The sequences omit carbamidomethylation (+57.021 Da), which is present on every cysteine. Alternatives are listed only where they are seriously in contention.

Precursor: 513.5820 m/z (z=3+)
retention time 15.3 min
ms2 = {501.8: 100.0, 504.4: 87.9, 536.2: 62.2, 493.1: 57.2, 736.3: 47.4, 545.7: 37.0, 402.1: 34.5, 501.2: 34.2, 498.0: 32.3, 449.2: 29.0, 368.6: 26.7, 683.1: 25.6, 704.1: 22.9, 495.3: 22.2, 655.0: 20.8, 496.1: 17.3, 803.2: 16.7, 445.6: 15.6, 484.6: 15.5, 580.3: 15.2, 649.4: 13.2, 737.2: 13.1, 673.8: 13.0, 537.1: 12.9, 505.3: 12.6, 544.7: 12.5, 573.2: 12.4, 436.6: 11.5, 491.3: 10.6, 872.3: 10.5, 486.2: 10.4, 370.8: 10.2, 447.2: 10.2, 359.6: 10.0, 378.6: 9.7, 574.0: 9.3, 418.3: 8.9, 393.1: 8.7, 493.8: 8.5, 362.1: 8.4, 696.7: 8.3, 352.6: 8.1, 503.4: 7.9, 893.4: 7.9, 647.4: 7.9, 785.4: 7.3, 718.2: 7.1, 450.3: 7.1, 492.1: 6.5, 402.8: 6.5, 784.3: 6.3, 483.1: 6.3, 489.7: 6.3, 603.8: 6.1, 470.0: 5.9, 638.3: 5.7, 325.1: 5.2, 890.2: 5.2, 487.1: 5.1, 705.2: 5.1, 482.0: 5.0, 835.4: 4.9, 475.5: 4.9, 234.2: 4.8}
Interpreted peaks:
234.2 y2
362.1 y3
449.2 y4
536.2 y5
649.4 y6
325.1 y6^2
736.3 y7
368.6 y7^2
835.4 y8
418.3 y8^2
603.8 y12^2
647.4 y13^2
683.1 y14^2
704.1 b8
352.6 b8^2
803.2 b9
402.1 b9^2
890.2 b10
445.6 b10^2
545.7 b12^2
696.7 b15^2
638.3 y13-H2O^2
785.4 b9-H2O
393.1 b9-H2O^2
872.3 b10-H2O
436.6 b10-H2O^2
493.1 b11-H2O^2
580.3 b13-H2O^2
450.3 y4 isotope
537.1 y5 isotope
705.2 b8 isotope
737.2 y7 isotope
Proposed peptides:
  SSASGQDAVSLSSQSK (secure, 99%)
PTMs: none
Matched intensity: 51%
Backbone bonds with an ion: 11 of 15
Protein: Negative regulator of flagellin synthesis (VC_2204, Q9KQ03)
Protein positions: 39-54
Species: Vibrio cholerae
Residues whose order the peaks leave open: G5-A8

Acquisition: This sample is of Vibrio cholerae origin. Experimental condition: strain: N16961 (El Tor O1); material: culture supernatant; genotype: wild type; medium: LB broth; fraction: gel segment 10. Protease: trypsin. Spectra were acquired on LTQ Orbitrap Velos. Low-resolution MS/MS; allow 0.5 m/z on fragment masses.